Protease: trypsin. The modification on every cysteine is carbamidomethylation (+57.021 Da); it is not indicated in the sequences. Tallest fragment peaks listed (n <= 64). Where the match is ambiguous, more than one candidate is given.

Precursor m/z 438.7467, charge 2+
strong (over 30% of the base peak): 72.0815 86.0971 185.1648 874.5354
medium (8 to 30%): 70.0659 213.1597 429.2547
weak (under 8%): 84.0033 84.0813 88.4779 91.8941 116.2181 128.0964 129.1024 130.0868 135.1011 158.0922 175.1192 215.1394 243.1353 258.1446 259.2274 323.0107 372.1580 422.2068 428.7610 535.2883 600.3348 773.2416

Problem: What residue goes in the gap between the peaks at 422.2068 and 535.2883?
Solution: Gap: 113.0815 | Match: leucine or isoleucine (L/I) | Residue mass: 113.0841

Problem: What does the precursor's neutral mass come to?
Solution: 875.479 Da, where the mass equals 2 times (m/z − 1.00728).

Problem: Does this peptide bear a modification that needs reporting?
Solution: Yes (oxidation on M5).

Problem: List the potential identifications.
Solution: VLEIM(ox)QK
P(correct): 95%
Runners-up: nothing close

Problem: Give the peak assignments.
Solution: y3 (422.2068), y4 (535.2883), b2 (213.1597), y1-H2O (129.1024), y1-NH3 (130.0868), y2-NH3 (258.1446), y5-CH4SO (600.3348), a2 (185.1648), int(LE-CO) (215.1394), int(LE) (243.1353), V immonium (72.0815), K-NH3 immonium (84.0813), L/I immonium (86.0971)

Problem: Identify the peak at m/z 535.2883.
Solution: Peak at m/z 535.2883, assigned y4: the last 4 residues (IMQK), charge 1+.

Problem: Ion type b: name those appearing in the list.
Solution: b2.